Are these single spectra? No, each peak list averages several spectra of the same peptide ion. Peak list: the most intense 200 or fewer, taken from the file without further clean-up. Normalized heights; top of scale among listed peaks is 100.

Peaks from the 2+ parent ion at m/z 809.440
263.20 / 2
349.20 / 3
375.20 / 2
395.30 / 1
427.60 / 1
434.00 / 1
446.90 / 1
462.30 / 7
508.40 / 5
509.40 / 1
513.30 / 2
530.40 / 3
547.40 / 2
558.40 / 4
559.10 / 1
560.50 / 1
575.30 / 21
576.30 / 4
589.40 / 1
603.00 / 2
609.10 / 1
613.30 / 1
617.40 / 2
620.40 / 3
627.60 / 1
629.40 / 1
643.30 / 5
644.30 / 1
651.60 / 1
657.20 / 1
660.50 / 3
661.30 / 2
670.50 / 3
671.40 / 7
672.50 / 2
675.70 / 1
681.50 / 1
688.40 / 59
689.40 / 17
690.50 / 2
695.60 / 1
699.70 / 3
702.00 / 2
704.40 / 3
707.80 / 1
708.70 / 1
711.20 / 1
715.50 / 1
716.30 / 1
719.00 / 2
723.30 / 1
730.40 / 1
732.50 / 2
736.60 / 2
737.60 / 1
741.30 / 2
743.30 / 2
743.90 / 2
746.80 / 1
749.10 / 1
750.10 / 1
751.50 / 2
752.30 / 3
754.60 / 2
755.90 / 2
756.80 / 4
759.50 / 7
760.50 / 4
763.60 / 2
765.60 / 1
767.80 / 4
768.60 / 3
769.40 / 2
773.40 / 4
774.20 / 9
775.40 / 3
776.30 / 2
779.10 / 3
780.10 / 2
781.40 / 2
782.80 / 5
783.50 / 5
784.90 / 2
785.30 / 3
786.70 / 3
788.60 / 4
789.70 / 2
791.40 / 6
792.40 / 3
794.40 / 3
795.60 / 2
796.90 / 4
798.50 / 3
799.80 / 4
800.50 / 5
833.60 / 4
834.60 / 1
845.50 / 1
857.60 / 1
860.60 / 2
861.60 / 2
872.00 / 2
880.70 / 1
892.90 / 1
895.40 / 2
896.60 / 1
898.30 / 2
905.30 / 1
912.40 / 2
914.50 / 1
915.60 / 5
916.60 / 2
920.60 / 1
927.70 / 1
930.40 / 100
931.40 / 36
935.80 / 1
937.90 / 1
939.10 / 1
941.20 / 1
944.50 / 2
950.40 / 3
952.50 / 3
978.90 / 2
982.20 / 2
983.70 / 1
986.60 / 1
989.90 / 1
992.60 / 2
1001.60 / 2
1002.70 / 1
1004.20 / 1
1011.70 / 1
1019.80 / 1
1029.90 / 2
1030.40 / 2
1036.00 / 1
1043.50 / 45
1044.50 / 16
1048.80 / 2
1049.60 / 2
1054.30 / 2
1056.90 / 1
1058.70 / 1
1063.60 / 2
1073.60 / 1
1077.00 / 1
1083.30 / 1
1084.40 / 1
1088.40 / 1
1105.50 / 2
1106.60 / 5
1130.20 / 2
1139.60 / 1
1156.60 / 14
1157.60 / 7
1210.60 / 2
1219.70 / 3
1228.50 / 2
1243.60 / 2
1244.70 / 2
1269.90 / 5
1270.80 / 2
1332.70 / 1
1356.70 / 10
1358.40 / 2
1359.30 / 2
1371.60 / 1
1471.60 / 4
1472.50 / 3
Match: GYQILLPESELDLK (confidence 99%)
PTMs: none | Explained intensity: 54% | Source protein: Mitochondrial translation factor sls1 (sls1, Q9UT03) | Residues: 534-547 | Residues the ladder does not order: G1-Q3, P7-E8, E10-L11, D12-K14
Peak labels: 349.20: b3; 462.30: b4; 547.40: a5; 558.40: b5-NH3; 575.30: b5; 576.30: b5 13C; 670.50: b6-H2O; 671.40: b6-NH3; 672.50: b6-NH3 13C; 688.40: b6; 689.40: b6 13C; 704.40: y6; 800.50: precursor-H2O^2; 912.40: y8-H2O; 930.40: y8; 931.40: y8 13C; 1001.60: b9; 1002.70: b9 13C; 1043.50: y9; 1044.50: y9 13C; 1156.60: y10; 1157.60: y10 13C; 1243.60: b11

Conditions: The biological material was derived from Schizosaccharomyces pombe. The experiment used CID for fragmentation. MS2 resolution: low (0.5 m/z tolerance).